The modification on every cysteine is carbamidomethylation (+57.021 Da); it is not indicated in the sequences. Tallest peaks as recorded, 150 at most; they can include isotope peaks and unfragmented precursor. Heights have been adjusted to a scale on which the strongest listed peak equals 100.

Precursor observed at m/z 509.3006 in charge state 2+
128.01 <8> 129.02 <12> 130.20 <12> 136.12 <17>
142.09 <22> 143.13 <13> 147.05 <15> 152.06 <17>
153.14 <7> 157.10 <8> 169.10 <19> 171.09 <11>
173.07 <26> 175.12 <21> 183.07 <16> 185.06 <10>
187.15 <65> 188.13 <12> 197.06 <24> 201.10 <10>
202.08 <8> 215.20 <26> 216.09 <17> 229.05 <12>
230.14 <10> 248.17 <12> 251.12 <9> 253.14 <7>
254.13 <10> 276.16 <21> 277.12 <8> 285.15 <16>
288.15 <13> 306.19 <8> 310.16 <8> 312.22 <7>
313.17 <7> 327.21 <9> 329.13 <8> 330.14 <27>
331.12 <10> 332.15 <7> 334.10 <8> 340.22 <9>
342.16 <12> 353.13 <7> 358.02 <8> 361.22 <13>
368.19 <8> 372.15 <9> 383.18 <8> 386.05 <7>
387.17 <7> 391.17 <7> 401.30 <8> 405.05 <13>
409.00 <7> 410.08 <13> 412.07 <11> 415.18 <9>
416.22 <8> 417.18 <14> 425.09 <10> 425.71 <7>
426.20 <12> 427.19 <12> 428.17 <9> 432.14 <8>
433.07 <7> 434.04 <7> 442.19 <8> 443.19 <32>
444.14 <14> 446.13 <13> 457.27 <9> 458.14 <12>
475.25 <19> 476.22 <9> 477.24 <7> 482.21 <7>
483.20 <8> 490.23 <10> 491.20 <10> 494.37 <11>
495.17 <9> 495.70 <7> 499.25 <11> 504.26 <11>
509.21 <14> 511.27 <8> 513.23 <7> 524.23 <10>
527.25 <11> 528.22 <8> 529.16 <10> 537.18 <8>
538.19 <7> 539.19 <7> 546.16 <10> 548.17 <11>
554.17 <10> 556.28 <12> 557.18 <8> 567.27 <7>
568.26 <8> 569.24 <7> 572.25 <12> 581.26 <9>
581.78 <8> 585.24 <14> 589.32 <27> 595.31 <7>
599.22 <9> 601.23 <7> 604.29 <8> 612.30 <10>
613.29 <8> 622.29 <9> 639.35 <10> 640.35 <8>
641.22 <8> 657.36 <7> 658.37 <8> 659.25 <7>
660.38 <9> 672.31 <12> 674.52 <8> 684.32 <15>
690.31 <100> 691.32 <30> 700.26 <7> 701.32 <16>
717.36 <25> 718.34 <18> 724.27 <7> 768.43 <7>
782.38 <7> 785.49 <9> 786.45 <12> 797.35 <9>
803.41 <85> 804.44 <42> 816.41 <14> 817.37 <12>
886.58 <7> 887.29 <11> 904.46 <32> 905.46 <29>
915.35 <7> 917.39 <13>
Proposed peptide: LTLTNNLTK
Assignment confidence: confident
Chemical formula: C44H80N12O15
Precursor error: +0.0 ppm
Cleavages seen: 8 of 8
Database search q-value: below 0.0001
Source protein: Multicopper oxidase, type 2 (Tery_5023, Q10UY9)
Residues: 148-156
Organism: Trichodesmium erythraeum
Residues whose order the peaks leave open: none
Peak annotations: 129.02 y1-H2O, 147.05 y1, 187.15 a2, 197.06 b2-H2O, 215.20 b2, 248.17 y2, 310.16 b3-H2O, 361.22 y3, 475.25 y4, 589.32 y5, 639.35 b6-H2O, 657.36 b6, 690.31 y6, 691.32 y6 isotope, 803.41 y7, 804.44 y7 isotope, 904.46 y8

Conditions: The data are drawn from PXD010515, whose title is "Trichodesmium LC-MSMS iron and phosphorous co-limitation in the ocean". The sample material stems from Trichodesmium erythraeum IMS101. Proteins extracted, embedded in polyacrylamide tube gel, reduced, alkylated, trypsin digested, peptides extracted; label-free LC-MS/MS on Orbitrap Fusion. Sample conditions: strain: IMS101. The protease used was trypsin. The instrument in this experiment was Orbitrap Fusion. Expect fragment mass errors of up to 0.5 m/z.